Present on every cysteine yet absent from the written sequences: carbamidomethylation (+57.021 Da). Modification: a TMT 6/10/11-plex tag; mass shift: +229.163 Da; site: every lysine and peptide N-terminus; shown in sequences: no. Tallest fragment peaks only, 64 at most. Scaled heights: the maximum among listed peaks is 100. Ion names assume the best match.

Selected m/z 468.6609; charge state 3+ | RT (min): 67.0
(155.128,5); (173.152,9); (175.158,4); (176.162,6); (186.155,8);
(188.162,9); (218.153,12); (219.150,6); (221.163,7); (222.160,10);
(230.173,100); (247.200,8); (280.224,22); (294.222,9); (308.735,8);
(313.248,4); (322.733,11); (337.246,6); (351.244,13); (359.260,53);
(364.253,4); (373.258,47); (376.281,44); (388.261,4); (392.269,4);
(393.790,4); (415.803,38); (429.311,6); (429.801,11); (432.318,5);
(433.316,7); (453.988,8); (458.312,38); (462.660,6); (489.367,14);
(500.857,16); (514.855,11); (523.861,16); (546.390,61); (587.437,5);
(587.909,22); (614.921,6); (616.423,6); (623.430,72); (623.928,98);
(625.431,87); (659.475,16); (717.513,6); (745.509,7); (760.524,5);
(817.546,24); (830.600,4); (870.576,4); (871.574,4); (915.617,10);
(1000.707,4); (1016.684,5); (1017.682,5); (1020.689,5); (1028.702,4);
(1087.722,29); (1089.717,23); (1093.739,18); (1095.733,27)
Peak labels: 376.28 is y1+ +K; 489.37 is y2+ +L; 546.39 is y3+ +G; 659.48 is y4+ +I; 760.52 is y5+ +T; 817.55 is y6+ +G; 587.44 is b1+ +K; 294.22 is b1++; 322.73 is b2++ +G; 745.51 is b3+ +T; 373.26 is b3++; 429.80 is b4++ +I; 915.62 is b5+ +G; 458.31 is b5++; 1028.70 is b6+ +L; 514.86 is b6++; 364.25 is b3-H2O++; 717.51 is a3+; 1000.71 is a6+; 462.66 is precursor-H2O+++; 230.17 is whole tag
Sequences that fit:
- KGTIGLK (99%)
Calculated monoisotopic mass: 1402.9480 Da
Cleavages seen: 6 of 6
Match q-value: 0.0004
Species: Desulfitobacterium hafniense
Observed mass: 1402.961 Da

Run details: The material is from Desulfitobacterium hafniense DCB-2. Sample details: strain: DCB-2; material: cells; extract: OFF-Gel peptide fraction; fraction: 12. Digestion was done with trypsin. Run on Orbitrap Fusion Lumos, fragmented with HCD.